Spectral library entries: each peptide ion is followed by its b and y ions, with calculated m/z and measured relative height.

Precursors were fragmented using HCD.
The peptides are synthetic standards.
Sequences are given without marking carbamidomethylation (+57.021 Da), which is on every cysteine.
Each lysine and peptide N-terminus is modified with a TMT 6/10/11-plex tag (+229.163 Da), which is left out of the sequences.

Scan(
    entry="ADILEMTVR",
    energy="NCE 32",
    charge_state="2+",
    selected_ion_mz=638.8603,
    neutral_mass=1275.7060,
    peak_list=[
    (175.119, 80, "y1"),
    (274.187, 8, "y2"),
    (301.207, 20, "b1"),
    (375.235, 6, "y3"),
    (416.234, 88, "b2"),
    (506.276, 59, "y4"),
    (529.318, 30, "b3"),
    (635.318, 10, "y5"),
    (642.402, 40, "b4"),
    (748.402, 19, "y6"),
    (771.445, 100, "b5"),
    (861.486, 79, "y7"),
    (902.485, 40, "b6"),
    (976.513, 30, "y8"),
    (1003.533, 42, "b7"),
    (1102.602, 16, "b8")
]
)

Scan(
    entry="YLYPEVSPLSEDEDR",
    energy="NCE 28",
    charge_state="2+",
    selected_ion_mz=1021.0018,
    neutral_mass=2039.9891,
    peak_list=[
    (175.119, 25, "y1"),
    (393.234, 38, "b1"),
    (419.188, 25, "y3"),
    (506.318, 62, "b2"),
    (669.381, 100, "b3"),
    (895.476, 12, "b5"),
    (994.545, 12, "b6"),
    (1047.459, 12, "y9"),
    (1081.577, 12, "b7"),
    (1372.623, 75, "y12"),
    (1535.686, 12, "y13")
]
)

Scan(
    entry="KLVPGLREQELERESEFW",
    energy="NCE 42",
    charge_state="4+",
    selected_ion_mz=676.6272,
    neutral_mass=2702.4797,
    peak_list=[
    (205.097, 38, "y1"),
    (294.218, 61, "b1++"),
    (350.760, 90, "b2++"),
    (352.166, 17, "y2"),
    (400.294, 100, "b3++"),
    (408.285, 5, "b7+++"),
    (451.299, 3, "b8+++"),
    (477.331, 32, "b5++"),
    (493.985, 1, "b9+++"),
    (533.873, 9, "b6++"),
    (536.999, 9, "b10+++"),
    (574.694, 6, "b11+++"),
    (587.428, 14, "b1"),
    (617.708, 12, "b12+++"),
    (700.512, 12, "b2"),
    (799.581, 14, "b3"),
    (804.995, 8, "b10++"),
    (853.384, 9, "y6"),
    (861.538, 3, "b11++"),
    (926.059, 4, "b12++"),
    (952.961, 22, "y15++"),
    (953.655, 2, "b5"),
    (1002.495, 5, "y16++"),
    (1059.037, 4, "y17++"),
    (1095.510, 8, "y8"),
    (1224.553, 3, "y9"),
    (1352.612, 3, "y10"),
    (1481.654, 3, "y11")
]
)

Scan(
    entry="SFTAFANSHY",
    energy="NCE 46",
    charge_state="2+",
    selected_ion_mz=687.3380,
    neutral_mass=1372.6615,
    peak_list=[
    (182.081, 1, "y1"),
    (317.202, 28, "b1"),
    (319.140, 15, "y2"),
    (406.172, 2, "y3"),
    (464.271, 28, "b2"),
    (565.318, 68, "b3"),
    (636.355, 100, "b4"),
    (783.424, 44, "b5"),
    (854.461, 15, "b6"),
    (968.504, 6, "b7")
]
)

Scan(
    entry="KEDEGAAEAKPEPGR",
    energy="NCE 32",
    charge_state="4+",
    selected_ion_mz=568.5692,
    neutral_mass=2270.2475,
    peak_list=[
    (175.119, 10, "y1"),
    (294.218, 2, "b1++"),
    (329.193, 49, "y3"),
    (358.739, 6, "b2++"),
    (416.252, 43, "b3++"),
    (456.777, 3, "y6++"),
    (480.774, 11, "b4++"),
    (492.295, 18, "y7++"),
    (509.284, 4, "b5++"),
    (544.803, 7, "b6++"),
    (555.289, 13, "y5"),
    (556.817, 3, "y8++"),
    (572.996, 43, "b10+++"),
    (580.322, 6, "b7++"),
    (592.335, 4, "y9++"),
    (605.347, 3, "b11+++"),
    (627.854, 2, "y10++"),
    (644.843, 14, "b8++"),
    (648.361, 100, "b12+++"),
    (656.365, 9, "y11++"),
    (680.361, 4, "b9++"),
    (699.719, 18, "b14+++"),
    (720.886, 29, "y12++"),
    (778.399, 7, "y13++"),
    (842.921, 3, "y14++"),
    (858.990, 2, "b10++")
]
)

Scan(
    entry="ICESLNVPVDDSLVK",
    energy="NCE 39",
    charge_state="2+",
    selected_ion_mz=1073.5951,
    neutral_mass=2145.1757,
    peak_list=[
    (343.254, 36, "b1"),
    (376.276, 90, "y1"),
    (475.344, 34, "y2"),
    (503.285, 22, "b2"),
    (588.428, 12, "y3"),
    (632.328, 34, "b3"),
    (675.460, 46, "y4"),
    (719.360, 46, "b4"),
    (790.487, 23, "y5"),
    (832.444, 32, "b5"),
    (902.472, 2, "y14++"),
    (905.514, 7, "y6"),
    (946.487, 100, "b6"),
    (1004.583, 2, "y7"),
    (1045.555, 44, "b7"),
    (1101.635, 46, "y8"),
    (1200.704, 5, "y9"),
    (1241.676, 3, "b9"),
    (1314.747, 5, "y10"),
    (1356.703, 3, "b10"),
    (1427.831, 1, "y11"),
    (1471.730, 4, "b11"),
    (1514.863, 2, "y12"),
    (1643.905, 2, "y13")
]
)

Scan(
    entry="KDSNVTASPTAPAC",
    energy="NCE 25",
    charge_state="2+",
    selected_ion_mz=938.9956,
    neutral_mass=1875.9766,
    peak_list=[
    (179.048, 9, "y1"),
    (250.086, 4, "y2"),
    (347.138, 100, "y3"),
    (418.175, 14, "y4"),
    (587.428, 2, "b1"),
    (587.845, 6, "b7++"),
    (616.276, 34, "y6"),
    (631.361, 18, "b8++"),
    (679.888, 2, "b9++"),
    (702.455, 7, "b2"),
    (703.308, 12, "y7"),
    (730.411, 20, "b10++"),
    (765.930, 94, "b11++"),
    (774.345, 1, "y8"),
    (814.456, 4, "b12++"),
    (849.975, 21, "b13++"),
    (875.393, 2, "y9"),
    (903.530, 1, "b4"),
    (1002.598, 5, "b5"),
    (1103.646, 3, "b6"),
    (1174.683, 9, "b7"),
    (1261.715, 19, "b8"),
    (1459.816, 3, "b10"),
    (1530.853, 12, "b11")
]
)

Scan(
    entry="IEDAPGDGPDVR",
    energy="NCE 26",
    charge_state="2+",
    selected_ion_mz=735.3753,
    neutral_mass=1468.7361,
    peak_list=[
    (175.119, 8, "y1"),
    (274.187, 100, "y2"),
    (343.254, 8, "b1"),
    (472.297, 6, "b2"),
    (543.289, 76, "y5"),
    (587.324, 45, "b3"),
    (658.361, 16, "b4"),
    (812.390, 6, "y8"),
    (883.427, 24, "y9"),
    (927.462, 52, "b7"),
    (984.484, 2, "b8"),
    (998.454, 3, "y10"),
    (1127.496, 4, "y11"),
    (1196.563, 31, "b10"),
    (1295.632, 2, "b11")
]
)

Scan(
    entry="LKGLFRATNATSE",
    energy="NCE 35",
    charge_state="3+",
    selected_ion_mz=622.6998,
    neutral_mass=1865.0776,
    peak_list=[
    (148.060, 53, "y1"),
    (235.092, 100, "y2"),
    (336.140, 9, "y3"),
    (343.254, 12, "b1"),
    (350.760, 12, "b2++"),
    (379.270, 6, "b3++"),
    (435.812, 17, "b4++"),
    (509.347, 8, "b5++"),
    (587.397, 9, "b6++"),
    (673.440, 6, "b8++"),
    (730.461, 45, "b9++"),
    (762.423, 18, "y12++"),
    (765.980, 42, "b10++"),
    (816.503, 47, "b11++"),
    (860.020, 13, "b12++"),
    (996.474, 3, "y9"),
    (1166.580, 6, "y11")
]
)

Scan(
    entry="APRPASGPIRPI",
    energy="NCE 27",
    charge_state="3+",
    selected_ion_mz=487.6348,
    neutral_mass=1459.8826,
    peak_list=[
    (229.155, 55, "y2"),
    (277.684, 100, "b3++"),
    (298.200, 10, "y5++"),
    (301.207, 14, "b1"),
    (326.711, 4, "y6++"),
    (361.729, 4, "b5++"),
    (405.245, 10, "b6++"),
    (433.756, 23, "b7++"),
    (454.272, 15, "y9++"),
    (538.824, 19, "b9++"),
    (554.361, 3, "b3"),
    (580.849, 12, "y11++"),
    (595.393, 12, "y5"),
    (616.875, 16, "b10++"),
    (739.446, 18, "y7"),
    (907.536, 19, "y9")
]
)